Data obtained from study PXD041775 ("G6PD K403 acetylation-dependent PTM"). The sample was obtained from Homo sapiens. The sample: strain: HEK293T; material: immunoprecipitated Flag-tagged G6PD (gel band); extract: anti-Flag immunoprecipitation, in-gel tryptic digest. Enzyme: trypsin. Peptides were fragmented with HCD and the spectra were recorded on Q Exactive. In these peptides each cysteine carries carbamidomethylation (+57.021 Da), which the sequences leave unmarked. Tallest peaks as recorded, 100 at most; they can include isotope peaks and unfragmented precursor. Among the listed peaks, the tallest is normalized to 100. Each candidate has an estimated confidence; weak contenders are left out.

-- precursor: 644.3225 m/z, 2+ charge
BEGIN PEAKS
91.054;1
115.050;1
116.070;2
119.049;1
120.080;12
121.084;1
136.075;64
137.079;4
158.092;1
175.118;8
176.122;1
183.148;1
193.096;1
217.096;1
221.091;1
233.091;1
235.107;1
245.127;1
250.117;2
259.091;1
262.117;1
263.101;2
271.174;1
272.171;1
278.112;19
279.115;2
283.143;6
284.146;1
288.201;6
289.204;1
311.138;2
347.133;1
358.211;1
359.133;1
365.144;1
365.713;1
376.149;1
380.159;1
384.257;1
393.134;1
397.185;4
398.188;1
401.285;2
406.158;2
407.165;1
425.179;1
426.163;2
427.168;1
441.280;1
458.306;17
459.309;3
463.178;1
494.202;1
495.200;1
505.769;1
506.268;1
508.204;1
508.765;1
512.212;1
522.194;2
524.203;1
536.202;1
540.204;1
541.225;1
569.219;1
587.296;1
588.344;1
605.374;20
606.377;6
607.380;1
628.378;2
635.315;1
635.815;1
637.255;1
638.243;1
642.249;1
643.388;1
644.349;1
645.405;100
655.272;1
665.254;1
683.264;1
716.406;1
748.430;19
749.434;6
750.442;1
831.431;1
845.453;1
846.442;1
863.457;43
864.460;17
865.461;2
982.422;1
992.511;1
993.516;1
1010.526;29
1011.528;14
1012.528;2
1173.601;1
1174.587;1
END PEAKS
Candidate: GGYFDE(me)FGIIR - fairly high, 90%
Mods: methylation on E6; Elemental formula: C61H86N14O17; Intensity explained: 73%; Bond coverage: 9 of 10; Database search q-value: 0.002; Species: Homo sapiens; Order not fixed by the main ion series: none
Explained peaks: 115.050 -> b2; 120.080 -> imm. F; 121.084 -> imm. F 13C; 136.075 -> imm. Y; 137.079 -> imm. Y 13C; 158.092 -> y1-NH3; 175.118 -> y1; 176.122 -> y1 13C; 193.096 -> internal GY-CO; 221.091 -> internal GY; 235.107 -> internal FD-CO; 250.117 -> a3; 259.091 -> internal DE(me); 263.101 -> internal FD; 271.174 -> y2-NH3; 278.112 -> b3; 279.115 -> b3 13C; 283.143 -> internal YF-CO; 284.146 -> internal YF-CO 13C; 288.201 -> y2; 289.204 -> y2 13C; 311.138 -> internal YF; 365.713 -> y6-H2O++; 384.257 -> y3-NH3; 397.185 -> a4; 398.188 -> a4 13C; 401.285 -> y3; 406.158 -> internal FDE(me); 407.165 -> internal FDE(me) 13C; 425.179 -> b4; 426.163 -> internal YFD; 427.168 -> internal YFD 13C; 441.280 -> y4-NH3; 458.306 -> y4; 459.309 -> y4 13C; 463.178 -> internal DE(me)FG; 505.769 -> y8++; 506.268 -> y8++ 13C; 512.212 -> a5; 522.194 -> b5-H2O; 540.204 -> b5; 569.219 -> internal YFDE(me); 587.296 -> y9++; 588.344 -> y5-NH3; 605.374 -> y5; 606.377 -> y5 13C; 607.380 -> y5 13C2; 635.315 -> precursor-H2O++; 635.815 -> precursor-H2O++ 13C; 655.272 -> a6; 665.254 -> b6-H2O; 683.264 -> b6; 748.430 -> y6; 749.434 -> y6 13C; 750.442 -> y6 13C2; 845.453 -> y7-H2O; 863.457 -> y7; 864.460 -> y7 13C; 865.461 -> y7 13C2; 982.422 -> b9-H2O; 992.511 -> y8-H2O; 993.516 -> y8-H2O 13C; 1010.526 -> y8; 1011.528 -> y8 13C; 1012.528 -> y8 13C2